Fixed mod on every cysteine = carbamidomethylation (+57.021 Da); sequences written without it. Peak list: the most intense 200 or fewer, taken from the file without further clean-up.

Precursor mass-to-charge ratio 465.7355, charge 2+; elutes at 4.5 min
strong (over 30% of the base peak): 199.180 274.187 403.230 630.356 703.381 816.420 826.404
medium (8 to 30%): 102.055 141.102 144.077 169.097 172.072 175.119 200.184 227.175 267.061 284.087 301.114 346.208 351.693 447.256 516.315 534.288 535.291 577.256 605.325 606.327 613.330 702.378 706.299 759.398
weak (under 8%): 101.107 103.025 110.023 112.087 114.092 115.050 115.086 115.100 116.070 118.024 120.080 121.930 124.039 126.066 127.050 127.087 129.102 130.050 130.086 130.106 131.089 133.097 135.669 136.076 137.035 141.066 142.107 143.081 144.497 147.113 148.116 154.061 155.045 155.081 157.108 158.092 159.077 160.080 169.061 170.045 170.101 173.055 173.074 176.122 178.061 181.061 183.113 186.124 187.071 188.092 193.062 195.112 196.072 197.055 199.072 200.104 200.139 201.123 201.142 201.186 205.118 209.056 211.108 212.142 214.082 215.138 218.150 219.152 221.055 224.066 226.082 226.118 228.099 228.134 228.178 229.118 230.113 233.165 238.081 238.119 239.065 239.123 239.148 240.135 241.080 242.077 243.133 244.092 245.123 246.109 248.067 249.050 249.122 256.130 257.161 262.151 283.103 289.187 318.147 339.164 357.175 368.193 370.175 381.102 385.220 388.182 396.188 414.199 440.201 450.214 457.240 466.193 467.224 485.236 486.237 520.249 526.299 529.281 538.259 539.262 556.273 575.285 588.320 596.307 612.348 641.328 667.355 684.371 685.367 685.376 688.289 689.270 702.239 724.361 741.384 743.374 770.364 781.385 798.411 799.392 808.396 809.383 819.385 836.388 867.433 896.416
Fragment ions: imm E 102.055; imm R-17 112.087; a2 144.077; b2-18 154.061; b2-17 155.045; y1-18 157.108; y1-17 158.092; b2 172.072; b2 M+1 173.074; y1 175.119; y1 M+1 176.122; y2-17 257.161; y2 274.187; b3-18 283.103; b3-17 284.087; b3 301.114; int. ENL-18 339.164; int. ENL 357.175; y3-18 385.220; y3 403.230; int. GENL 414.199; y4 516.315; y5-18 612.348; y5-17 613.330; y5 630.356; y6-18 741.384; y6 759.398; y7-18 798.411; y7-17 799.392; y7 816.420
Best hit: NGENLEVR, 99%
Modified residues: none; Calculated monoisotopic mass: 929.4567 Da; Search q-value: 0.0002; Measured neutral mass: 929.456 Da; Stretches of unproven order: none

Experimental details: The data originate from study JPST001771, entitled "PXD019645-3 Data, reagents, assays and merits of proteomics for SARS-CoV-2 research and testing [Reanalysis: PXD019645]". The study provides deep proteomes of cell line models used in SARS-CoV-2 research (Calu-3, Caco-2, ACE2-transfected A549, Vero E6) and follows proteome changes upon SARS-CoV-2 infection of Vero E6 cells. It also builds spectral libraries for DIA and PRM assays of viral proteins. Sample conditions: material: cells. The enzyme used for digestion was trypsin. The data come from Orbitrap Fusion Lumos.